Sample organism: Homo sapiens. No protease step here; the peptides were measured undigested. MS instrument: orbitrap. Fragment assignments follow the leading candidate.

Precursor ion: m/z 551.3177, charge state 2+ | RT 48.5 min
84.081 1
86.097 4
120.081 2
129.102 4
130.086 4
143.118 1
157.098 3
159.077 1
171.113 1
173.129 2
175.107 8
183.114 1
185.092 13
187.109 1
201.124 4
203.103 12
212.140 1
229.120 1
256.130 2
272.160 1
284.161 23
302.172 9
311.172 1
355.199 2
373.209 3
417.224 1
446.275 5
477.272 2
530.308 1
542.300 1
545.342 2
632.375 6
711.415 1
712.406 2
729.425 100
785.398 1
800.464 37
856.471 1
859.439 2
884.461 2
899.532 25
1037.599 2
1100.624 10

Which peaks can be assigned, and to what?
446.28 y4, 545.34 y5 +V, 632.38 y6 +S, 729.43 y7 +P, 800.46 y8 +A, 899.53 y9 +V, 203.10 b2 +TT, 302.17 b3 +V, 373.21 b4 +A, 711.42 y7-H2O, 712.41 y7-NH3, 185.09 b2-H2O, 284.16 b3-H2O, 355.20 b4-H2O, 175.11 a2, 129.10 int. VG-CO, 143.12 int. VA-CO, 157.10 int. VG, 171.11 int. VA, 173.13 int. TV-CO, 183.11 int. TV-H2O, 187.11 int. SV, 201.12 int. TV, 256.13 int. APS, 272.16 int. TVA, 86.10 imm L/I

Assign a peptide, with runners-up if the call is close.
TTVAPSVGITR
Match confidence: near certain
Alternatives: none close

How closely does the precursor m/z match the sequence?
The error is +1.7 ppm relative to the theoretical m/z of 551.3168.

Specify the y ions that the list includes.
y4, y5, y6, y7, y8 and y9.